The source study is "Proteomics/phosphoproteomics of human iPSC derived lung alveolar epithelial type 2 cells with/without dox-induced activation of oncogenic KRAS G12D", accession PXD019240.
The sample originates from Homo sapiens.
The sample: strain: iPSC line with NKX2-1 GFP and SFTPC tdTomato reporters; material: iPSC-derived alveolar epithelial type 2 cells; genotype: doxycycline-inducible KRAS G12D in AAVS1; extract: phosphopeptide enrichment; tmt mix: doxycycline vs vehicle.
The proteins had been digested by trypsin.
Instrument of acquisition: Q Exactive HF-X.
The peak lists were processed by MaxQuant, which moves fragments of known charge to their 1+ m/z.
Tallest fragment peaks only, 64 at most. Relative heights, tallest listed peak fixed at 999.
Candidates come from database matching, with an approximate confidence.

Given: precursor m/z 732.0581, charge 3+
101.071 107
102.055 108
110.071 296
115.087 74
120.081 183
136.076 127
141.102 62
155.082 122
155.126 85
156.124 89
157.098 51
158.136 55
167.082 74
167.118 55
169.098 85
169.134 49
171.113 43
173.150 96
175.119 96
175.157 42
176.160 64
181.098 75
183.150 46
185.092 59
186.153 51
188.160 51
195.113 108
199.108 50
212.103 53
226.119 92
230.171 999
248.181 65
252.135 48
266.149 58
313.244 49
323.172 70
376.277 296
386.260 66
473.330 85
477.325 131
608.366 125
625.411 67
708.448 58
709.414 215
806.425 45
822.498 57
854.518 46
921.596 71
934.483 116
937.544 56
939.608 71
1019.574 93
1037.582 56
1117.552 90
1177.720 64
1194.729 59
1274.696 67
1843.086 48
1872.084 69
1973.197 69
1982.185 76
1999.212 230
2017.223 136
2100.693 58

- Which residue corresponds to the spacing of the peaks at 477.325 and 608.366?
  The separation is 131.041, consistent with methionine (M) at residue mass 131.040.

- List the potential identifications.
  1) (tmt)-RRT(ph)T(ph)QIINITMTK(tmt)	near certain

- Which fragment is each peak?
  230.171 is tag ion; 376.277 is y1; 709.414 is y4; 477.325 is y2; 608.366 is y3; 934.483 is b5-H3PO4; 101.071 is Q immonium; 1274.696 is b8-H3PO4; 625.411 is b3-H3PO4; 822.498 is y5; 806.425 is b4-H3PO4